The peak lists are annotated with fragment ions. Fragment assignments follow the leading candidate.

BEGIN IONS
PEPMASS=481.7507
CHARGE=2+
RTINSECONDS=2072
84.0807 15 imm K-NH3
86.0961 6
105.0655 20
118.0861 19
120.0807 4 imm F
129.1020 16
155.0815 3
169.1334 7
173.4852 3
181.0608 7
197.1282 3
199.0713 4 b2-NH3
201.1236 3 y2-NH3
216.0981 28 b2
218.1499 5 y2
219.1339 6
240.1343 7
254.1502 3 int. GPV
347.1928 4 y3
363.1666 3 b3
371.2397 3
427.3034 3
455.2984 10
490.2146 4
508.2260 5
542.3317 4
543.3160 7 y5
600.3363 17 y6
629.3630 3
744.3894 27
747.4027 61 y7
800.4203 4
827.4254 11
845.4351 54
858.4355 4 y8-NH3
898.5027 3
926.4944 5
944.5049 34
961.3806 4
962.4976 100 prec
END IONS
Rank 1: SQFGPVEKA, probability 99%
Modifications: none
Molecular formula: C43H67N11O14
Calculated monoisotopic mass: 961.4869 Da
Precursor error: -0.1 ppm
Protein: Paraspeckle component 1 (PSPC1, Q8WXF1)
Residues: 177-185
Species: Homo sapiens
Observed mass: 961.487 Da
Likely also present: KLNVSSDTV [z=2] - y1 (118.0861) | y2 (219.1339) | b4 (455.2984) | y5 (508.2260) | b5 (542.3317) | b6 (629.3630) | b7 (744.3894) | b8 (845.4351)

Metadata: Origin (species): Homo sapiens. The sample: run type: fraction series; strain: SK-N-MC expressing HLA-A*02:01; material: cells; health: Ewing sarcoma; treatment: untreated; extract: HLA class I peptides (bb7.2 immunoprecipitation); fraction: 2. The samples were not digested with a protease. The data come from Orbitrap Fusion.